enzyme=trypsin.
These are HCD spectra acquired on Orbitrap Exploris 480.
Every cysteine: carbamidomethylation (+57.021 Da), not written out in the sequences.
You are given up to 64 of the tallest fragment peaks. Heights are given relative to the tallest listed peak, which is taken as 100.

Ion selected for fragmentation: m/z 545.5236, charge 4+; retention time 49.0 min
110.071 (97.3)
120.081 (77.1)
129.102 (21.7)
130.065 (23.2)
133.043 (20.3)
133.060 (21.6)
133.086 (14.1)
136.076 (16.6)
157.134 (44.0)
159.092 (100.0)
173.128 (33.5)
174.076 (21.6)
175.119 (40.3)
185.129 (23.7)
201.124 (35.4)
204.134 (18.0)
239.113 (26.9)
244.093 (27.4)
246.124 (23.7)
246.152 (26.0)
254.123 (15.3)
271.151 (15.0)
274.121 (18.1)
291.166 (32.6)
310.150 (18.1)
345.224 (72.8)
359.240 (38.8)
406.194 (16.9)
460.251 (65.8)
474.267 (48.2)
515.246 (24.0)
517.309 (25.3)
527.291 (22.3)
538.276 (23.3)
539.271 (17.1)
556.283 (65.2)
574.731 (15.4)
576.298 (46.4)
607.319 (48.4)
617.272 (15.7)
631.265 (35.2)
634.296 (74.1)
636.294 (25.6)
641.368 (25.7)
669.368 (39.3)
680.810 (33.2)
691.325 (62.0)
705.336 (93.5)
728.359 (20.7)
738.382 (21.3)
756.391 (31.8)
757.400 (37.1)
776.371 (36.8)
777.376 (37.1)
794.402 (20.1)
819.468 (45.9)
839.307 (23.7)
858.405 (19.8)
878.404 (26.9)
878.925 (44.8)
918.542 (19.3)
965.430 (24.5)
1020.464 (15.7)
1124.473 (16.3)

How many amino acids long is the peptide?
Residue count: 19.

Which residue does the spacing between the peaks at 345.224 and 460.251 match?
It works out to 115.027, which fits asparagine (N) with deamidation (residue mass 115.027).

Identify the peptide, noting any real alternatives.
LATHPSCNNEHVIVFN[Deamidated]GIR - 99%

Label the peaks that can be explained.
110.07: Imm-H
120.08: Imm-F
133.04: Imm-C(cam)
157.13: a2
175.12: y1
185.13: b2
310.15: internal-ATH
345.22: y3
460.25: y4
607.32: b6
631.27: b11^2+
680.81: b12^2+
819.47: y7
878.93: y15^2+
918.54: y8
1124.47: b10

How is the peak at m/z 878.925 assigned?
The peak at m/z 878.925 is assigned to y15^2+, which represents the last 15 residues (PSCNNEHVIVFNGIR), charge 2+.

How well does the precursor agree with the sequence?
m/z (calc) = 545.5233; error = +0.6 ppm.

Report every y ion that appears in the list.
y1, y3, y4, y7, y8 and y15.